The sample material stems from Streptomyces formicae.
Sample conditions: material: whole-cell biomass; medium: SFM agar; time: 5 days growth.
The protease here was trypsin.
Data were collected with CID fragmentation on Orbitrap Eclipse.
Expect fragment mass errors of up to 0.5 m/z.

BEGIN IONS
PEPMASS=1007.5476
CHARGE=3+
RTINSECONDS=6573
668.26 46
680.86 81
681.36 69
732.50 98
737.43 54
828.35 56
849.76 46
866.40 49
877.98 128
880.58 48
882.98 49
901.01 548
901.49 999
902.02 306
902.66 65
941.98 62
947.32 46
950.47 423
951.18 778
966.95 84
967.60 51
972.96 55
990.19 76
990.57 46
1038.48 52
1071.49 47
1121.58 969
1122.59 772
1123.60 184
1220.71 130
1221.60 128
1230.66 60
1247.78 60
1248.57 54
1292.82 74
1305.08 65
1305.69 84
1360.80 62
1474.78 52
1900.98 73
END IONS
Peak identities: y5 at 668.26; y7 +VL at 880.58; y8 +S at 967.60; y10 +PG at 1121.58; y11 +V at 1220.71; b9 at 1247.78; b10 +L at 1360.80; b10 2+ at 680.86; b14 2+ at 901.49; b15 2+ +V at 950.47; b16-H2O 2+ at 990.19; y10 13C at 1122.59
Match: [+304.2071]-IAVDEAC[+57.0215]AILLQQAVPGSVLSC[+57.0215]VFR (0.90)
Mods: a TMTpro tag on the N-terminus, carbamidomethylation on C7 and carbamidomethylation on C22
Chemical formula: C127[13C]7H223N33[15N]2O39S2
Mass error: +1.7 ppm
Matched intensity: 52%
Cleavages seen: 7 of 24
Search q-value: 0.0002
Observed mass: 3019.621 Da
Residues whose order the peaks leave open: I1-I9, L11-A14, P16-G17, V19-L20, S21-R25